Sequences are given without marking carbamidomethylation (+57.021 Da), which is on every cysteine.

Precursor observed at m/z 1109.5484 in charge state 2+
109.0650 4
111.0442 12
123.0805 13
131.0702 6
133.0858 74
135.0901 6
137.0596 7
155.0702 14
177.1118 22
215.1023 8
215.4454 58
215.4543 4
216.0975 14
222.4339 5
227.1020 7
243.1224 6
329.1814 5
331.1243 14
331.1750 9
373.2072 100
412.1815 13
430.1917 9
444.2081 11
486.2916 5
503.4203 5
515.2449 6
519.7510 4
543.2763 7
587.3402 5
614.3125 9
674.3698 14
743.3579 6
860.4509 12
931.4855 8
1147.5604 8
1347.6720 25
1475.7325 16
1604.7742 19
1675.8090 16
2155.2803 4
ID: VDSQLAEGASLSEAWSTIPEK
ID confidence: confident
Mods: none; Molecular formula: C96H152N24O36; Precursor error: +1.0 ppm; Organism: Synechocystis sp.; Precursor neutral mass: 2217.082 Da
Ions assigned:
109.0650 4 ?
111.0442 12 ?
123.0805 13 ?
131.0702 6 ?
133.0858 74 ?
135.0901 6 ?
137.0596 7 ?
155.0702 14 ?
177.1118 22 ?
215.1023 8 b2
215.4454 58 ?
215.4543 4 ?
216.0975 14 int(SQ)
222.4339 5 ?
227.1020 7 int(PE)
243.1224 6 ?
329.1814 5 int(SQL)
331.1243 14 int(DSQ)
331.1750 9 ?
373.2072 100 y3
412.1815 13 b4-H2O
430.1917 9 b4
444.2081 11 int(DSQL)
486.2916 5 y4
503.4203 5 ?
515.2449 6 ?
519.7510 4 ?
543.2763 7 b5
587.3402 5 y5
614.3125 9 b6
674.3698 14 y6
743.3579 6 b7
860.4509 12 y7
931.4855 8 y8
1147.5604 8 y10
1347.6720 25 y12
1475.7325 16 y14
1604.7742 19 y15
1675.8090 16 y16
2155.2803 4 ?

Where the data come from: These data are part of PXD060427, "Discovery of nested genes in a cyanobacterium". Source organism: Synechocystis sp. PCC 6803. Experimental condition: strain: PCC 6803 wild type; material: cells; genotype: wild type carrying rhamnose-inducible FLAG-tagged protein plasmid; medium: CD medium, high-density cultivation; time: 24 h after rhamnose induction; extract: anti-FLAG co-immunoprecipitation eluate. Proteins were cut into peptides with trypsin. Data acquired on Q Exactive HF. Charge deconvolution was applied to those fragments whose charge was readable.